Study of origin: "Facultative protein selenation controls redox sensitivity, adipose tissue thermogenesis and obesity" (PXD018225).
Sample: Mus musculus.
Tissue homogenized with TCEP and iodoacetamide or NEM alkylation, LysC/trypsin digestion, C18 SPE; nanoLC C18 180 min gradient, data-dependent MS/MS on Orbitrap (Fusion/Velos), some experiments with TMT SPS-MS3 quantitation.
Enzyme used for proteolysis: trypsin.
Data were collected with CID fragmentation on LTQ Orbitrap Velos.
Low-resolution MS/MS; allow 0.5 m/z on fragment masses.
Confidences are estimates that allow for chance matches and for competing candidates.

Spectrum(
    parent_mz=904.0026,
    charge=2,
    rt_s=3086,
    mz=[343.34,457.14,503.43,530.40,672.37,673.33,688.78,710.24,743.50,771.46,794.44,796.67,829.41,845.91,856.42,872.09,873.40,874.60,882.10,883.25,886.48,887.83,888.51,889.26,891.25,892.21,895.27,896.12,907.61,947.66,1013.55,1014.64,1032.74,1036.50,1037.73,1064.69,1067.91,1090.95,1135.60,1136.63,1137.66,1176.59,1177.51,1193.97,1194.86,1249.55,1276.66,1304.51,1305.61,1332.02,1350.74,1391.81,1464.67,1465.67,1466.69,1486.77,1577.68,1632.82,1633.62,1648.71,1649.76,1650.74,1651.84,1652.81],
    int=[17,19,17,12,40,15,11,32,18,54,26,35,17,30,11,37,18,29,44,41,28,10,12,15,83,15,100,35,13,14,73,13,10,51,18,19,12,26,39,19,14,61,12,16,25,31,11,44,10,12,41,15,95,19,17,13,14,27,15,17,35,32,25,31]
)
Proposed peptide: [TMT6plex]-LNTNVELYQSLQR
Reliability: very strong, 99%
Mods: a TMT 6/10/11-plex tag on the N-terminus
Formula: C76[13C]4H132N21[15N]O25
Theoretical neutral mass: 1805.9839 Da
Explained intensity: 48%
Bond coverage: 10 of 12
Organism: Mus musculus
Precursor neutral mass: 1805.991 Da
Peak annotations:
503.43  y4+
794.44  y6+
1036.50  y8+
1135.60  y9+
1249.55  y10+
1350.74  y11+
1464.67  y12+
343.34  b1+
457.14  b2+
672.37  b4+
771.46  b5+
1013.55  b7+
1176.59  b8+
1391.81  b10+
1632.82  b12+
1486.77  b11-H2O+
530.40  a3+
743.50  a5+
1276.66  a9+
895.27  p-H2O++
673.33  b4+ isotope
1014.64  b7+ isotope
1136.63  y9+ isotope
1177.51  b8+ isotope
1465.67  y12+ isotope